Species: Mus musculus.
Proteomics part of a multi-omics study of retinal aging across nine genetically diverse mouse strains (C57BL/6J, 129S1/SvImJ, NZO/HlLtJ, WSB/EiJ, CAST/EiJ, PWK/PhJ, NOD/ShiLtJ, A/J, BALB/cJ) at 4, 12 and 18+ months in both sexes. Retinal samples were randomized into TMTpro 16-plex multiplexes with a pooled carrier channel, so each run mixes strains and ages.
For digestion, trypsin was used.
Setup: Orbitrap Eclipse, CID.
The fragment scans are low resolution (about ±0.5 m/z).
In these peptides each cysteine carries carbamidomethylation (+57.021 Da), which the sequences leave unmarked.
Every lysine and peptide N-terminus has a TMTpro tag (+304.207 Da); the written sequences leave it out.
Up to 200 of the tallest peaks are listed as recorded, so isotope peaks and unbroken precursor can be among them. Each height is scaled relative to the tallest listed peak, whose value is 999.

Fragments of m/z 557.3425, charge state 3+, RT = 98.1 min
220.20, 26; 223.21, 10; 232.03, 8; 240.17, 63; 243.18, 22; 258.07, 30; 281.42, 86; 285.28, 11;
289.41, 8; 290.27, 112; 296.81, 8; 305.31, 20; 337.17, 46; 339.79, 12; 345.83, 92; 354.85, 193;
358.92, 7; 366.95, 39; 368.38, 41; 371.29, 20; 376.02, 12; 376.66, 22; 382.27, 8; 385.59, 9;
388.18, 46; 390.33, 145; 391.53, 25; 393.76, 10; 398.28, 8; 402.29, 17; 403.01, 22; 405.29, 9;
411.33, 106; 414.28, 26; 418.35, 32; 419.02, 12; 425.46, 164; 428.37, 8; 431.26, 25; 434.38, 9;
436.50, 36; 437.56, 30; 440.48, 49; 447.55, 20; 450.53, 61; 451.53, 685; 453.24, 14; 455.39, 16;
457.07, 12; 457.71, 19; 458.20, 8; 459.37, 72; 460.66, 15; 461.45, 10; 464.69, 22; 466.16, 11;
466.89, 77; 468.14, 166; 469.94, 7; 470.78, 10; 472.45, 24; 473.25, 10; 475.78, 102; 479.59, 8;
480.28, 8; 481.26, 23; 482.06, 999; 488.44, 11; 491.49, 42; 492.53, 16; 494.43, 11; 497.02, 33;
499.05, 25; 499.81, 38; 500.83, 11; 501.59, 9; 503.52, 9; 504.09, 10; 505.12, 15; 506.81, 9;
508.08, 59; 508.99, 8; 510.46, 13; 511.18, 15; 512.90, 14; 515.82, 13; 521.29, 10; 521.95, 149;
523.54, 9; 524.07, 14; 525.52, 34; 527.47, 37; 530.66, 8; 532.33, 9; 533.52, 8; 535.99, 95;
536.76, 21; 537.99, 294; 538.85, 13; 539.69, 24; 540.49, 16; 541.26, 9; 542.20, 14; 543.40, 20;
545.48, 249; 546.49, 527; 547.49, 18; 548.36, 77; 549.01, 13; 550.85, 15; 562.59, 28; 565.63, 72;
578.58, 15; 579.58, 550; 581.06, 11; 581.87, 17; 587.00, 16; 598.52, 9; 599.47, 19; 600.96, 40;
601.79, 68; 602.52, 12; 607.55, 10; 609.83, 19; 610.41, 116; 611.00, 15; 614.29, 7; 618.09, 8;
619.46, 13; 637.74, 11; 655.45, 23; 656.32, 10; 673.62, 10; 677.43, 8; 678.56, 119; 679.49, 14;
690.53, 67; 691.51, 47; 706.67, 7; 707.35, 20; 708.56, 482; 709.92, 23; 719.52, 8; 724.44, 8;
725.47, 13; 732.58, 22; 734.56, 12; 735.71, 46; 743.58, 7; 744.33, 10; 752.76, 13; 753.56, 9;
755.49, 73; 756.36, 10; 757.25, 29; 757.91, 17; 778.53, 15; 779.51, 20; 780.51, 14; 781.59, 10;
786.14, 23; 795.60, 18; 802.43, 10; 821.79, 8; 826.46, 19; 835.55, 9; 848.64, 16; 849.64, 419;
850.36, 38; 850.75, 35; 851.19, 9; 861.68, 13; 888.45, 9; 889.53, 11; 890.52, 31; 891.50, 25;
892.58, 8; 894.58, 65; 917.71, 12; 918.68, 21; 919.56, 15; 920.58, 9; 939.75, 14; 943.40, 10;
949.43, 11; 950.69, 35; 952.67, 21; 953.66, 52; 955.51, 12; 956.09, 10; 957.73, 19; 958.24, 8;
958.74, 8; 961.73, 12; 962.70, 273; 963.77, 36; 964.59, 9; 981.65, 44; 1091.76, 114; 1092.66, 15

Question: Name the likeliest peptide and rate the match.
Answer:
1) LFLGNIEQK, probability 0.99

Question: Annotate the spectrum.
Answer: y2++ at 290.27; y3++ at 354.85; b4++ at 368.38; a1 at 390.33; y4++ at 411.33; b1 at 418.35; b5++ at 425.46; y1 at 451.53; y5++ at 468.14; b6++ at 482.06; y6++ at 497.02; b7++ at 546.49; y2 at 579.58; b8++ at 610.41; b3 at 678.56; b3 13C at 679.49; y3-H2O at 690.53; y3 at 708.56; b4 at 735.71; b5 at 849.64; b6 at 962.70; b6 13C at 963.77; b7 at 1091.76; b7 13C at 1092.66

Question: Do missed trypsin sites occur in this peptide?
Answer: Count: 0.

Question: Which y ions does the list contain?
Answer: y1, y2, y3, y4, y5 and y6.